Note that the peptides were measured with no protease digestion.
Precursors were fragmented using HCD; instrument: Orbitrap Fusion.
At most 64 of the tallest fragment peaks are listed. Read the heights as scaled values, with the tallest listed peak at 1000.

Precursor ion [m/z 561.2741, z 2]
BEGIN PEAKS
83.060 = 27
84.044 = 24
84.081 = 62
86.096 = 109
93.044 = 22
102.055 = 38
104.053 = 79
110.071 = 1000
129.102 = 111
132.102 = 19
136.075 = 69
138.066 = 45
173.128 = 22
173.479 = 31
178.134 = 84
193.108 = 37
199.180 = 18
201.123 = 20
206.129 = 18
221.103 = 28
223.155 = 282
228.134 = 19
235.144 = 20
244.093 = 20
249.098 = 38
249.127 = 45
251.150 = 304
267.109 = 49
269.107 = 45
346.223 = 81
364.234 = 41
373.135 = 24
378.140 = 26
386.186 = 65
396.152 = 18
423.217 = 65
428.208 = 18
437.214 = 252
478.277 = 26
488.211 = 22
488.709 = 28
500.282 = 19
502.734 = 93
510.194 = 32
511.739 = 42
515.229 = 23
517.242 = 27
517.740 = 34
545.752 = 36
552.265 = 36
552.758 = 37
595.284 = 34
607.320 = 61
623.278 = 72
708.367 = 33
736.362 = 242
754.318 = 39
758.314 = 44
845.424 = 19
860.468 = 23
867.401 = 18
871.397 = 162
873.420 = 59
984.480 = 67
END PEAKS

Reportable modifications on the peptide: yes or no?
No modifications to list.

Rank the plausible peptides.
1. HLINEEHMV (0.99)

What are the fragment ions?
y2 +MV: 249.13
y3 +H: 386.19
y4 +E: 515.23
y6 +NE: 758.31
y7 +I: 871.40
y8 +L: 984.48
b2 +HL: 251.15
b3 +I: 364.23
b4 +N: 478.28
b5 +E: 607.32
b6 +E: 736.36
b7 +H: 873.42
b7^2: 437.21
b8^2 +M: 502.73
b3-H2O: 346.22
b7-H2O^2: 428.21
a2: 223.16
a6: 708.37
a7: 845.42
precursor-H2O^2: 552.27
precursor-NH3^2: 552.76
int. IN: 228.13
int. NE: 244.09
int. EH-H2O: 249.10
int. EH: 267.11
int. HM: 269.11
int. NEE: 373.14
int. EEH-H2O: 378.14
int. EEH: 396.15
int. NEEH: 510.19
Imm-E-H2O: 84.04
Imm-L/I: 86.10
Imm-E: 102.06
Imm-M: 104.05
Imm-H: 110.07

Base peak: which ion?
That peak, m/z 110.071, is Imm-H: the immonium ion of histidine.

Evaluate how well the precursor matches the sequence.
The m/z calculates to 561.2740, so the error is +0.1 ppm.